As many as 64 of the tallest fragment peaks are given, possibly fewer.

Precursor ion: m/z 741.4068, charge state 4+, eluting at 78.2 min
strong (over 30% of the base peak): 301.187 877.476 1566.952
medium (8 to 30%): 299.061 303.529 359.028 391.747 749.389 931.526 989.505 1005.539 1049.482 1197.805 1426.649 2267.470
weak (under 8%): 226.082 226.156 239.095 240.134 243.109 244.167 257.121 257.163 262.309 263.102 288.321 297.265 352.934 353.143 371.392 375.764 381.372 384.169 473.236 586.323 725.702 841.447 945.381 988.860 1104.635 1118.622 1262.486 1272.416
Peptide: AVANQTSATFLRVVGSELIQKYLGDGPK
Est. probability: 90%
Mods: none
Error: +1.9 ppm
Explained intensity: 26%
Bond coverage: 8 of 27
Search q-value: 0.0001
Observed mass: 2961.598 Da
Ion assignments:
* 226.156 = y2-H2O
* 244.167 = y2
* 301.187 = y3
* 473.236 = y5
* 586.323 = y6
* 749.389 = y7
* 877.476 = y8
* 1005.539 = y9
* 1118.622 = y10

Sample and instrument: The sample derives from Schistosoma mansoni. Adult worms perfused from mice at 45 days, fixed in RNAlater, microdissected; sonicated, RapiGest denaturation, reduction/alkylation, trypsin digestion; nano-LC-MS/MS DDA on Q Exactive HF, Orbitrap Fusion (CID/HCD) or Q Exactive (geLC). Conditions of this sample: material: esophageal fragment; time: adult, 45 days after mouse infection. Digestion was done with trypsin.